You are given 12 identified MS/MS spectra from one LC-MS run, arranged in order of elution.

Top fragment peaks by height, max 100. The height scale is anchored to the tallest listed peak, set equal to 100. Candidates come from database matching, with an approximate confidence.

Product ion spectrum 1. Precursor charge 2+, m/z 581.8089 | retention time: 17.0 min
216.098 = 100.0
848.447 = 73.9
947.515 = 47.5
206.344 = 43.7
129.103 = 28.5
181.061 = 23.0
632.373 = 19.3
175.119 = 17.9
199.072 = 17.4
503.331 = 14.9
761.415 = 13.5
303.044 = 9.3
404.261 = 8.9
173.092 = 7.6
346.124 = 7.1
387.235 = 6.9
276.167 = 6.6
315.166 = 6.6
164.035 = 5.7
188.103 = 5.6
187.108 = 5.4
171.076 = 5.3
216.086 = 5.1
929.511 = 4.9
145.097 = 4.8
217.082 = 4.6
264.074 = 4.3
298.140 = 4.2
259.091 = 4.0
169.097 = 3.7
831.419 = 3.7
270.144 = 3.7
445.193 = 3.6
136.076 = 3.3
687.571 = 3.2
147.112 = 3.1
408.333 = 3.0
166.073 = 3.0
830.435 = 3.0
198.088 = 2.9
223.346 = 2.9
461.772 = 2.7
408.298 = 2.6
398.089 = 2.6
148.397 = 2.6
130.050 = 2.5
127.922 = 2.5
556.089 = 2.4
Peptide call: SQVSEEVKTR
Confidence: 99%
Also possible: nothing close
Chemical formula: C47H83N15O19
Calculated monoisotopic mass: 1161.5990 Da
Backbone bonds with an ion: 8 of 9
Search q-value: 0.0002
Organism: Homo sapiens
Order not shown by the fragments: S1-Q2
Peak assignments: {"y1": 175.119, "y2": 276.167, "y3": 404.261, "y4": 503.331, "y5": 632.373, "y6": 761.415, "y7": 848.447, "y8": 947.515, "b2": 216.098, "b3": 315.166, "y3-NH3": 387.235, "y7-H2O": 830.435, "y7-NH3": 831.419, "y8-H2O": 929.511, "b2-H2O": 198.088, "b2-NH3": 199.072, "b3-NH3": 298.140, "a2": 188.103, "int VS-H2O": 169.097, "int VS": 187.108, "int SE": 217.082, "int EE": 259.091, "int SEE": 346.124, "int VSEE": 445.193}

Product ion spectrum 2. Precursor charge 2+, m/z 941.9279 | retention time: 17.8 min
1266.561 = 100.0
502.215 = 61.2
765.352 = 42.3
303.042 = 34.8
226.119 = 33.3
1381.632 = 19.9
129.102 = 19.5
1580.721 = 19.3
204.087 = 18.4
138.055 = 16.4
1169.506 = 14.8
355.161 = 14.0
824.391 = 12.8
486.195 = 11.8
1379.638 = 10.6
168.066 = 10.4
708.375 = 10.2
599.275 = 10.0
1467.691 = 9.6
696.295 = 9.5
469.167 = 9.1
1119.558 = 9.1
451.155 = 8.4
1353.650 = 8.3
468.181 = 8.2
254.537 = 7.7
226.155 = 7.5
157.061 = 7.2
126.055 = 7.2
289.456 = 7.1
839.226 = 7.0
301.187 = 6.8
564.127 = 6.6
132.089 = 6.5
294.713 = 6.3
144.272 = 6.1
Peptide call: SSQGGSLPSEEKGHPQEE
Confidence: 90%
Also possible: nothing close
Chemical formula: C76H119N23O33
Calculated monoisotopic mass: 1881.8341 Da
Backbone bonds with an ion: 7 of 17
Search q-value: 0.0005
Organism: Homo sapiens
Order not shown by the fragments: S1-Q3, G4-S6, S9-E11, G13-H14, P15-E18
Peak assignments: {"y4": 502.215, "y6": 696.295, "y7": 824.391, "y10": 1169.506, "y11": 1266.561, "y12": 1379.638, "y15": 1580.721, "b14": 1381.632, "b2-H2O": 157.061, "b6-H2O": 486.195, "b7-H2O": 599.275, "int PQ": 226.119, "int PQE": 355.161}

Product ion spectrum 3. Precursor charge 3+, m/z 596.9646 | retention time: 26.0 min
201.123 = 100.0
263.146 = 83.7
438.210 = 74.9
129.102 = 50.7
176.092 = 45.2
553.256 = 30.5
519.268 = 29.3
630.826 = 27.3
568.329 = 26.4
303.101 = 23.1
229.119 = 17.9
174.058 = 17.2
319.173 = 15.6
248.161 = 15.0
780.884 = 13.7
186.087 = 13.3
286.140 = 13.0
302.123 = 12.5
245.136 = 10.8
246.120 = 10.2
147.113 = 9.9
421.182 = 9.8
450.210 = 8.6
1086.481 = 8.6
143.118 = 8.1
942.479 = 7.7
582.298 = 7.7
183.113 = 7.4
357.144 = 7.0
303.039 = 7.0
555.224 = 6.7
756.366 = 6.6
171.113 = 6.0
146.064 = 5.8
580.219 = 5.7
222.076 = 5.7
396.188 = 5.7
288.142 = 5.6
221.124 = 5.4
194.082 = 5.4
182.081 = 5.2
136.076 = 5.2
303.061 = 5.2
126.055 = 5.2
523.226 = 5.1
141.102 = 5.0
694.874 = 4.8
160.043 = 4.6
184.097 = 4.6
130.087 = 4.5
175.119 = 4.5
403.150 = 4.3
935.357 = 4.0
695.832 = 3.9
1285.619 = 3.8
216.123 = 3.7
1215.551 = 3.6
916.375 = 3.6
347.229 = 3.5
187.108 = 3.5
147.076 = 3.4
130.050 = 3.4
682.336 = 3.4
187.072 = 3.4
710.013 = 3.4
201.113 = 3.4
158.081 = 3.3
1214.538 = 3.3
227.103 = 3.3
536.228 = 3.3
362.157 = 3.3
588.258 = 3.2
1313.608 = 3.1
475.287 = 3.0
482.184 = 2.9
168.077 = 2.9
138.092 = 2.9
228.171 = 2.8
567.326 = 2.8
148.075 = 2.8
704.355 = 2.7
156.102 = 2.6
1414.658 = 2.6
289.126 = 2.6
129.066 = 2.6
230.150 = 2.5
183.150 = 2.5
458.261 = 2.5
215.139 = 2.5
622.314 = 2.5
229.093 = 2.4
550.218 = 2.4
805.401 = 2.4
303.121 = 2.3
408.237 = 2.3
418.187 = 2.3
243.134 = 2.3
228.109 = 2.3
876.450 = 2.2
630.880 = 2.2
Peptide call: DLGIENRDATNDQVTK
Confidence: 99%
Also possible: nothing close
Chemical formula: C72H121N23O30
Calculated monoisotopic mass: 1787.8650 Da
Backbone bonds with an ion: 10 of 15
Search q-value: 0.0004
Organism: Homo sapiens
Order not shown by the fragments: D1-L2, E5-D8, N11-D12
Peak assignments: {"y1": 147.113, "y2": 248.161, "y3": 347.229, "y4": 475.287, "y6": 704.355, "y7": 805.401, "y8": 876.450, "y12 2+": 695.832, "y14 2+": 780.884, "b2": 229.119, "b3": 286.140, "y1-H2O": 129.102, "y1-NH3": 130.087, "y2-H2O": 230.150, "y4-NH3": 458.261, "a2": 201.123}

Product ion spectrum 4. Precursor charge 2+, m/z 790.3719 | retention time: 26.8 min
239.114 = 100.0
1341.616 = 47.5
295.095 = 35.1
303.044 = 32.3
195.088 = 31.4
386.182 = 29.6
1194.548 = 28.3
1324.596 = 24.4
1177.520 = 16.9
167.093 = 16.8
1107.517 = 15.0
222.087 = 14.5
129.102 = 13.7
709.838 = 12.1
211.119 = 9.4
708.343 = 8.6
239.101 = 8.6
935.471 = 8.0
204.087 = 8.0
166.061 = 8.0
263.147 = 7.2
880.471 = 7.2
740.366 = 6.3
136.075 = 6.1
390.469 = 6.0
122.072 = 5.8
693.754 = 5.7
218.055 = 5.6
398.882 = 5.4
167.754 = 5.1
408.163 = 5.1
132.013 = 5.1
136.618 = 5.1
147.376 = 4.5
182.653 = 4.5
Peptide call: THFSGDVQRFNSAN
Confidence: 90%
Also possible: nothing close
Chemical formula: C67H98N22O23
Calculated monoisotopic mass: 1578.7175 Da
Backbone bonds with an ion: 5 of 13
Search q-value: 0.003
Organism: Bos taurus
Order not shown by the fragments: T1-H2, G5-D6, V7-Q8, R9-N14
Peak assignments: {"y6": 708.343, "y8": 935.471, "y10": 1107.517, "y11": 1194.548, "y12": 1341.616, "b2": 239.114, "b3": 386.182, "y11-NH3": 1177.520, "y12-NH3": 1324.596, "a2": 211.119}

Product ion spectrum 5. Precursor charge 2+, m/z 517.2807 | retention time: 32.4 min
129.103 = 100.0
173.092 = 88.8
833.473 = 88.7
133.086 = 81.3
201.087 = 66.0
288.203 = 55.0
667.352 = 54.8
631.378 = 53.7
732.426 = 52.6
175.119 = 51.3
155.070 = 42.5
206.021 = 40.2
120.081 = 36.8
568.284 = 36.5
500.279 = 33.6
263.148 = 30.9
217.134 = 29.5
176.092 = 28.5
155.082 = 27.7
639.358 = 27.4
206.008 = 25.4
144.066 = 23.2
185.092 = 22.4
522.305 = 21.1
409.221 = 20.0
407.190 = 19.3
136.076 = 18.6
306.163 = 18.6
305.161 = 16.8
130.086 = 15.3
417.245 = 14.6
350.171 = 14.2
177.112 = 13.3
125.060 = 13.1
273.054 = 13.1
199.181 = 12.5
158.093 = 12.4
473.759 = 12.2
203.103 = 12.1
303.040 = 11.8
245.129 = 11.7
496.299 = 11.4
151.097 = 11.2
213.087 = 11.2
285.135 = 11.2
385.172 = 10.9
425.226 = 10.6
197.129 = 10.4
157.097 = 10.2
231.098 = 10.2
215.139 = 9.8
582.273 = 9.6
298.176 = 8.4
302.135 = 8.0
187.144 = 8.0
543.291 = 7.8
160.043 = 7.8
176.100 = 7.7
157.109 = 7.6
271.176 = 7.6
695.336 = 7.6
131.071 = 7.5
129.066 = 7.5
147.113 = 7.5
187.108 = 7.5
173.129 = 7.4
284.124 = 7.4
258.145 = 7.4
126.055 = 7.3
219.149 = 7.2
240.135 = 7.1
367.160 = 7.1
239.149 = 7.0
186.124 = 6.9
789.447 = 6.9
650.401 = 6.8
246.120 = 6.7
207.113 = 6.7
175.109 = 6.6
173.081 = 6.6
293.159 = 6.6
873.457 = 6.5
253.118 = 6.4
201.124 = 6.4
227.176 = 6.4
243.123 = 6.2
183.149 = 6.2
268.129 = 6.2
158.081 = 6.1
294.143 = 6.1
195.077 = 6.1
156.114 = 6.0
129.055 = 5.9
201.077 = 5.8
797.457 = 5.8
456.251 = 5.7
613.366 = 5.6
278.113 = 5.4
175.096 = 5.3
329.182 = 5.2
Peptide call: AETTLTELR
Confidence: 99%
Also possible: nothing close
Chemical formula: C43H76N12O17
Calculated monoisotopic mass: 1032.5451 Da
Backbone bonds with an ion: 6 of 8
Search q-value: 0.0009
Organism: Homo sapiens
Order not shown by the fragments: A1-E2, L5-T6
Peak assignments: {"y1": 175.119, "y2": 288.203, "y3": 417.245, "y5": 631.378, "y6": 732.426, "y7": 833.473, "b2": 201.087, "b3": 302.135, "y1-H2O": 157.109, "y1-NH3": 158.093, "y2-NH3": 271.176, "y4-H2O": 500.279, "y5-H2O": 613.366, "b3-H2O": 284.124, "b4-H2O": 385.172, "a2": 173.092}

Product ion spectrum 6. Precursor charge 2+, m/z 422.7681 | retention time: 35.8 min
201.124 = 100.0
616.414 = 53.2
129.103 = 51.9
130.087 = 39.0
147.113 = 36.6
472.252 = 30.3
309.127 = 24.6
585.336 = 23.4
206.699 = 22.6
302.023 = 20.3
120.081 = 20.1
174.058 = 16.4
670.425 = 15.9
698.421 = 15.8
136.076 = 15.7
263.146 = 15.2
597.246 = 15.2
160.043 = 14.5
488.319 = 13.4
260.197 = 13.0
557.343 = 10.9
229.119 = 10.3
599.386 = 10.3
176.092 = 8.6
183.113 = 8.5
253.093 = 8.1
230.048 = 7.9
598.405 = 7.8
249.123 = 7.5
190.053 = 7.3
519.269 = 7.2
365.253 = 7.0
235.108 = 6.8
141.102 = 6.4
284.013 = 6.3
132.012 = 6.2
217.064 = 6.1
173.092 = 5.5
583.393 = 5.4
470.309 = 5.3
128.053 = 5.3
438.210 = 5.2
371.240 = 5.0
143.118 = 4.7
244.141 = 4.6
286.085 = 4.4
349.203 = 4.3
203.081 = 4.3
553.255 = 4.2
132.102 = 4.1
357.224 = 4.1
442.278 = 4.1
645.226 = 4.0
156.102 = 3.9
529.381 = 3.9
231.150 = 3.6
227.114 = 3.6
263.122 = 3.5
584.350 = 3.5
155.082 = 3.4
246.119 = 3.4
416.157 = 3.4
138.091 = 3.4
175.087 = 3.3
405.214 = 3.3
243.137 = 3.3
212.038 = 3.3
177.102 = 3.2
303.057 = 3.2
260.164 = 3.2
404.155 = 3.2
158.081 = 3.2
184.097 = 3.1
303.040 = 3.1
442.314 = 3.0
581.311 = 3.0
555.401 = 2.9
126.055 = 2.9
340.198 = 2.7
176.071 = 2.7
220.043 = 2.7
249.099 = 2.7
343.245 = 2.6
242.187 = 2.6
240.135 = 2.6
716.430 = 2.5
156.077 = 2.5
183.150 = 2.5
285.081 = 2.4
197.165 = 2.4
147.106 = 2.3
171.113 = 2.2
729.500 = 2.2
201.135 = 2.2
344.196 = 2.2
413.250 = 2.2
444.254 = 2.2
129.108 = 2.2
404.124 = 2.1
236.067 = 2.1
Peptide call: DLSRILK
Confidence: 98%
Also possible: nothing close
Chemical formula: C37H69N11O11
Calculated monoisotopic mass: 843.5178 Da
Backbone bonds with an ion: 6 of 6
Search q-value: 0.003
Order not shown by the fragments: none
Peak assignments: {"y1": 147.113, "y2": 260.197, "y4": 529.381, "y5": 616.414, "y6": 729.500, "y6 2+": 365.253, "b2": 229.119, "b4": 472.252, "b5": 585.336, "b6": 698.421, "y1-H2O": 129.103, "y1-NH3": 130.087, "y2-H2O": 242.187, "y5-H2O": 598.405, "y5-NH3": 599.386, "a2": 201.124, "a4": 444.254, "a5": 557.343, "a6": 670.425, "int LSR": 357.224, "int LSRI": 470.309}

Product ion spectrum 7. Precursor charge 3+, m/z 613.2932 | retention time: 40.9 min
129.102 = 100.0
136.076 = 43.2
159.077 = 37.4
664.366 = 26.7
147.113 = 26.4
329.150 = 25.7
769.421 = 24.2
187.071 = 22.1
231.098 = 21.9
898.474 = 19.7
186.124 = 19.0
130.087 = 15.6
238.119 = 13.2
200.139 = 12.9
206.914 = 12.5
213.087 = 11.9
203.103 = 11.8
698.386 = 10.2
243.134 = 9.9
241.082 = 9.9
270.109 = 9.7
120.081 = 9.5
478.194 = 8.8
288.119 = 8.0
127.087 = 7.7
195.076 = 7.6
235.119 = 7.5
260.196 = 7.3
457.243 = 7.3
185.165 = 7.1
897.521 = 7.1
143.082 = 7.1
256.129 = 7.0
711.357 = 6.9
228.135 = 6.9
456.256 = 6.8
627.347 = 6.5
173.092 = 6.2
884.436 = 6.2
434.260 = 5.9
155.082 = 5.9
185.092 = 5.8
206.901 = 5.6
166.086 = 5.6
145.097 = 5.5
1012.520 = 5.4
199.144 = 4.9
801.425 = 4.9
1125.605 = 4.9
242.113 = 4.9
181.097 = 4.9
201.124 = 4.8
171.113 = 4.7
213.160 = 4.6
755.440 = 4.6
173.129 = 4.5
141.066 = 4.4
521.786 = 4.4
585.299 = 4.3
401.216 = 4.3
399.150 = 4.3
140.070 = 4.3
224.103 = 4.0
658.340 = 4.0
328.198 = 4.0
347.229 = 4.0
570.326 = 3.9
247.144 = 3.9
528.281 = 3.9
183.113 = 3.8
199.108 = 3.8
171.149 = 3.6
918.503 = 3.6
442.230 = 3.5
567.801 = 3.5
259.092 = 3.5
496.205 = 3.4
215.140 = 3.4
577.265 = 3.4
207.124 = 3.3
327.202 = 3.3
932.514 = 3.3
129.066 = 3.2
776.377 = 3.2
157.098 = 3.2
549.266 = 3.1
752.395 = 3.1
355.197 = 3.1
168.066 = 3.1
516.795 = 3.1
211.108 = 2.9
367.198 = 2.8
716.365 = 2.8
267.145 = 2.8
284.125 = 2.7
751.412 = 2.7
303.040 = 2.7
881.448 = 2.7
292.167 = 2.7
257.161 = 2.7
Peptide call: DATETADAMNREVSSLK
Confidence: 99%
Also possible: nothing close
Chemical formula: C73H124N22O31S
Calculated monoisotopic mass: 1836.8524 Da
Backbone bonds with an ion: 9 of 16
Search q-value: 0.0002
Organism: Homo sapiens
Order not shown by the fragments: D1-A2, T5-D7, A8-M9, N10-V13
Peak assignments: {"y1": 147.113, "y2": 260.196, "y3": 347.229, "y4": 434.260, "y8": 932.514, "y10 2+": 567.801, "y13 2+": 711.357, "b2": 187.071, "b3": 288.119, "y1-H2O": 129.102, "y1-NH3": 130.087, "b3-H2O": 270.109, "b4-H2O": 399.150, "a2": 159.077}

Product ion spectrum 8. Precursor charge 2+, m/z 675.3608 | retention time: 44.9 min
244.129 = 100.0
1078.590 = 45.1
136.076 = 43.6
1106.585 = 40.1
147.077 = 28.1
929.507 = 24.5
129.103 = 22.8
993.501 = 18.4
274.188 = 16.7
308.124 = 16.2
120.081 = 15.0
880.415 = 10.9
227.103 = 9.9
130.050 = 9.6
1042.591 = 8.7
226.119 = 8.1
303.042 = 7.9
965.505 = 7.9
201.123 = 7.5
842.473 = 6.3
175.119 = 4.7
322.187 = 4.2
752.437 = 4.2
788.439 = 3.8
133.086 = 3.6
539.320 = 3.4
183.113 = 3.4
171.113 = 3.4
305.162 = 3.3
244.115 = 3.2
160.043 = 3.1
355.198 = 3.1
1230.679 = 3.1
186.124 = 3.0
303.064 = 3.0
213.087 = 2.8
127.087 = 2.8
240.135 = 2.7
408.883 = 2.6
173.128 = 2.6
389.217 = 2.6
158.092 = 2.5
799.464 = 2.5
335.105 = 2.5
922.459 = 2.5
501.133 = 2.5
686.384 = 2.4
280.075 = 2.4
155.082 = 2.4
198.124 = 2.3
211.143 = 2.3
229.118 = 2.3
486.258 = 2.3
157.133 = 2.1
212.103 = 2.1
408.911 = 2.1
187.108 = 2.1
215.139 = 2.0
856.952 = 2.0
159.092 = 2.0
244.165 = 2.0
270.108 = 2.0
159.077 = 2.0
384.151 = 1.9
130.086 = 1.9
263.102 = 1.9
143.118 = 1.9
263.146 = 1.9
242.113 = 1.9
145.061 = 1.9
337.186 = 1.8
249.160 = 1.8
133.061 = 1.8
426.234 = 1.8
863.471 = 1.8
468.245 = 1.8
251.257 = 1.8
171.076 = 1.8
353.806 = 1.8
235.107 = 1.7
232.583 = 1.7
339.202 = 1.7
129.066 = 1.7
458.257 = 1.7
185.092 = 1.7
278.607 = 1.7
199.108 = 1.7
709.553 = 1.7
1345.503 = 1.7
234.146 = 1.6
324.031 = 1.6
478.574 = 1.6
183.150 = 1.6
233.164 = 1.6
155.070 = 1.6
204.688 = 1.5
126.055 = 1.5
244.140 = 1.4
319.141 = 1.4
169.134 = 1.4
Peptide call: SGYLSSERLIPQ
Confidence: 99%
Also possible: nothing close
Chemical formula: C59H96N16O20
Calculated monoisotopic mass: 1348.6987 Da
Backbone bonds with an ion: 8 of 11
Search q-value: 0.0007
Organism: Homo sapiens
Order not shown by the fragments: S1-G2, S6-R8
Peak assignments: {"y1": 147.077, "y2": 244.129, "y7": 842.473, "y8": 929.507, "y9": 1042.591, "b2": 145.061, "b3": 308.124, "b8": 880.415, "b9": 993.501, "b10": 1106.585, "y1-H2O": 129.066, "y1-NH3": 130.050, "y2-H2O": 226.119, "y2-NH3": 227.103, "y3-H2O": 339.202, "a9": 965.505, "a10": 1078.590, "int LS-CO": 173.128, "int LS-H2O": 183.113, "int IP-CO": 183.150, "int LS": 201.123, "int IP": 211.143, "imm(Y)": 136.076}

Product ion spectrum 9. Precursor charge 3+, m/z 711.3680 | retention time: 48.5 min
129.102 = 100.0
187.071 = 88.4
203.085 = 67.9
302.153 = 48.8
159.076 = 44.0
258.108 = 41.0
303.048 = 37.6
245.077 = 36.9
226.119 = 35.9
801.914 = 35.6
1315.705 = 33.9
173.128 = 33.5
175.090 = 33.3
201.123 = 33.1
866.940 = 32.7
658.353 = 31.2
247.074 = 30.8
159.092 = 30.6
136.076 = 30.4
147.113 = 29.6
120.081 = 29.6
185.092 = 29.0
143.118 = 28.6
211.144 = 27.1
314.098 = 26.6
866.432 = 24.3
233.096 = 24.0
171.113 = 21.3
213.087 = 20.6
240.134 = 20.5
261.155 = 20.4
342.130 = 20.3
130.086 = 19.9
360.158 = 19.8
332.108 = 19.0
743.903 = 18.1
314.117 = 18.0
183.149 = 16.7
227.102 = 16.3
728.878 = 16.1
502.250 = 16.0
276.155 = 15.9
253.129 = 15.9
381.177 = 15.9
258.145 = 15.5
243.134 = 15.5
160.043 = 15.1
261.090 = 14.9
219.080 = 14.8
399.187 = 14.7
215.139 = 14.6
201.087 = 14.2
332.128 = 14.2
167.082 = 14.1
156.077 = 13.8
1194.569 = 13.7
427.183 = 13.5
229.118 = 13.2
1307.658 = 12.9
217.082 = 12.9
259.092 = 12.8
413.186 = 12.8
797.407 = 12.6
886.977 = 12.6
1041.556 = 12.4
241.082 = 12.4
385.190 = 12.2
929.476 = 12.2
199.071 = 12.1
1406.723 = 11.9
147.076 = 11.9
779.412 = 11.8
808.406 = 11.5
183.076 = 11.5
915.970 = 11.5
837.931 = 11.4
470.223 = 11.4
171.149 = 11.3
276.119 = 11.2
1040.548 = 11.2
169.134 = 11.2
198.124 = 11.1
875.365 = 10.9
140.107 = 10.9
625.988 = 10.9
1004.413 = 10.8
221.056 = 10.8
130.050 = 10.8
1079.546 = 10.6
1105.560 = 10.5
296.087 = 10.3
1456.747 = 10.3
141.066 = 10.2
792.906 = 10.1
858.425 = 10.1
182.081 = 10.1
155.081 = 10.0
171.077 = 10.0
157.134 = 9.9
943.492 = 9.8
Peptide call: EDSLEAGLPLQVRGYPEEK selected as M+2
Confidence: 90%
Also possible: nothing close
Chemical formula: C93H148N24O33
Calculated monoisotopic mass: 2129.0641 Da
Backbone bonds with an ion: 7 of 18
Organism: Homo sapiens
Order not shown by the fragments: E1-D2, L4-L8, P9-L10, Q11-Y15, P16-E17
Peak assignments: {"y1": 147.113, "y2": 276.155, "y4": 502.250, "y9": 1105.560, "y11": 1315.705, "y11 2+": 658.353, "y17 2+": 943.492, "b2": 245.077, "b3": 332.108, "y1-H2O": 129.102, "y1-NH3": 130.086, "y2-H2O": 258.145, "b3-H2O": 314.098, "b4-H2O": 427.183, "a2": 217.082, "imm(Y)": 136.076}

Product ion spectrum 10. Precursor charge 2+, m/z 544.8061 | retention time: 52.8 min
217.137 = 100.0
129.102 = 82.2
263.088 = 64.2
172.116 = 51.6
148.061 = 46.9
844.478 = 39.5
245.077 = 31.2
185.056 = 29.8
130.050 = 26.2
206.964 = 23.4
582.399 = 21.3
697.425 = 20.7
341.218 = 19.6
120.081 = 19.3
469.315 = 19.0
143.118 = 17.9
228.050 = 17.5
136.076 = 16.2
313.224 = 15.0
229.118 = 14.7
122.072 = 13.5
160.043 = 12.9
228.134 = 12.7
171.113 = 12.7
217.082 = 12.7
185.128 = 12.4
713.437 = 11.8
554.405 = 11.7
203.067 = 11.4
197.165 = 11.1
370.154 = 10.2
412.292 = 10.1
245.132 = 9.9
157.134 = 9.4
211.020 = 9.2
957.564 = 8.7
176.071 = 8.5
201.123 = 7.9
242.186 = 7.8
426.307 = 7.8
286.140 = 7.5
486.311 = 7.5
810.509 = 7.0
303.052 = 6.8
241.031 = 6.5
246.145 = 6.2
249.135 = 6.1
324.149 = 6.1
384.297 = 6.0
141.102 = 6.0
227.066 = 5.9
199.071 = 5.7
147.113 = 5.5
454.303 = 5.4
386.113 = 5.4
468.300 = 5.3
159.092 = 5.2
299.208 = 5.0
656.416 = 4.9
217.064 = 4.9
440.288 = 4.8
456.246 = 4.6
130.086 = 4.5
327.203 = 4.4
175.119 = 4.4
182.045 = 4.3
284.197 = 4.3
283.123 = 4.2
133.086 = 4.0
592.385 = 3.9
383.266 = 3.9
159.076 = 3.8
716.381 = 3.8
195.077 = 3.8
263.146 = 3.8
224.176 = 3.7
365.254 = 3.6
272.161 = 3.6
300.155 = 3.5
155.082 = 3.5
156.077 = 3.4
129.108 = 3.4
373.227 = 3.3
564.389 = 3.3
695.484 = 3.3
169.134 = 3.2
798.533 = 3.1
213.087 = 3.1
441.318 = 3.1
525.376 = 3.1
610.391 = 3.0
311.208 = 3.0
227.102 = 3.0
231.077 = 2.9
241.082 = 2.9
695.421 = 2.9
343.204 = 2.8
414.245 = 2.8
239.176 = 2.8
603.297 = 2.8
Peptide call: MIKLGLGIDE
Confidence: 99%
Also possible: nothing close
Chemical formula: C48H85N11O15S
Calculated monoisotopic mass: 1087.5947 Da
Backbone bonds with an ion: 8 of 9
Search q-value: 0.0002
Order not shown by the fragments: G5-L6
Peak assignments: {"y1": 148.061, "y2": 263.088, "y6": 603.297, "y7": 716.381, "y8": 844.478, "y9": 957.564, "b2": 245.132, "b3": 373.227, "b4": 486.311, "b6": 656.416, "b7": 713.437, "y1-H2O": 130.050, "y2-H2O": 245.077, "b4-H2O": 468.300, "b7-H2O": 695.421, "a2": 217.137, "int GLG": 228.134, "int LGL": 284.197, "int GID": 286.140, "int KLG": 299.208, "int LGLG": 341.218, "int IKLG": 412.292}

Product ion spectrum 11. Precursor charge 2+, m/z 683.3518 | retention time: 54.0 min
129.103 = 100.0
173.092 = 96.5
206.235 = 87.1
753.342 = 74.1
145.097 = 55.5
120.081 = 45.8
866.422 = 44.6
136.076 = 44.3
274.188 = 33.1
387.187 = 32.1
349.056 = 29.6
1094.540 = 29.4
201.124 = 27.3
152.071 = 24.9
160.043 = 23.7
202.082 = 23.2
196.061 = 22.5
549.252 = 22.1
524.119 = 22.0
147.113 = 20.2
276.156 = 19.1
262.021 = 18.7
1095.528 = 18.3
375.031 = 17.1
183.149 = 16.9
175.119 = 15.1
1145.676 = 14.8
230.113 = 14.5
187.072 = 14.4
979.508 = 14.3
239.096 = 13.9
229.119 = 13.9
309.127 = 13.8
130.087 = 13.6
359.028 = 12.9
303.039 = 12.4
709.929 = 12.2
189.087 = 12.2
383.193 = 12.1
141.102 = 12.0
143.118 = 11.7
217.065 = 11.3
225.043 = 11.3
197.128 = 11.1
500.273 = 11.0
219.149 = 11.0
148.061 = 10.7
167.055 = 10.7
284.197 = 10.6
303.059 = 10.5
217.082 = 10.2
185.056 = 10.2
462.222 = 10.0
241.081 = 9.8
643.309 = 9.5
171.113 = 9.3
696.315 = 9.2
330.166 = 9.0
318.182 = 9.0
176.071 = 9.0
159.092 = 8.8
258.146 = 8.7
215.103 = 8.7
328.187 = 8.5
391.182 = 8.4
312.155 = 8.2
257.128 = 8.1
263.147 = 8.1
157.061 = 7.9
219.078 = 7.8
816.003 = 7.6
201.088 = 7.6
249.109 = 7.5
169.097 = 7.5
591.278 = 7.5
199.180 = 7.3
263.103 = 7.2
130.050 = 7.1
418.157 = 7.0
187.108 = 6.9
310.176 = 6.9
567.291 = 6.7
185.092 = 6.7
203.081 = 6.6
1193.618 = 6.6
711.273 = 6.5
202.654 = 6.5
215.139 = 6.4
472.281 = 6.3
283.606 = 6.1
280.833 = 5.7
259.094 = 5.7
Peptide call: DITGLLEGQEYK
Confidence: 99%
Also possible: nothing close
Chemical formula: C60H96N14O22
Calculated monoisotopic mass: 1364.6824 Da
Backbone bonds with an ion: 7 of 11
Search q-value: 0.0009
Organism: Homo sapiens
Order not shown by the fragments: D1-I2, E7-E10
Peak assignments: {"y1": 147.113, "y2": 310.176, "y6": 753.342, "y7": 866.422, "y8": 979.508, "b2": 229.119, "b3": 330.166, "b4": 387.187, "b5": 500.273, "y1-H2O": 129.103, "y1-NH3": 130.087, "b3-H2O": 312.155, "a2": 201.124, "int GLL": 284.197, "imm(Y)": 136.076}

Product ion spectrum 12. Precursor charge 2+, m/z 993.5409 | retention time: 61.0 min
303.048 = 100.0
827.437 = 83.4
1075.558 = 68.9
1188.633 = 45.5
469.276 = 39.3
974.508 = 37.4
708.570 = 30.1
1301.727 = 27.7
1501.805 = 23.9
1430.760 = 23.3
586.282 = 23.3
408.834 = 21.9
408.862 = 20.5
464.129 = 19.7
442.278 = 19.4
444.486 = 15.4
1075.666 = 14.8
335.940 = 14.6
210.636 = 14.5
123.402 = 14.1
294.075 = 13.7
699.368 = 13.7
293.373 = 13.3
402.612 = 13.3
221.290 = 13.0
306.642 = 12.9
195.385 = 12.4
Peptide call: VSGIQAELLTFPNSSPGLR
Confidence: 90%
Also possible: nothing close
Chemical formula: C88H144N24O28
Calculated monoisotopic mass: 1985.0582 Da
Backbone bonds with an ion: 8 of 18
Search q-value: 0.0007
Organism: Homo sapiens
Order not shown by the fragments: V1-Q5, P12-S15, P16-R19
Peak assignments: {"y4": 442.278, "y8": 827.437, "y9": 974.508, "y10": 1075.558, "y11": 1188.633, "y12": 1301.727, "y13": 1430.760, "y14": 1501.805}

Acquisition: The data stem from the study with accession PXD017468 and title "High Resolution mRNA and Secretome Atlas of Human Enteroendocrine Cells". Source species: Homo sapiens. The digest was prepared with trypsin. Instrument = Q Exactive HF; fragmentation = HCD.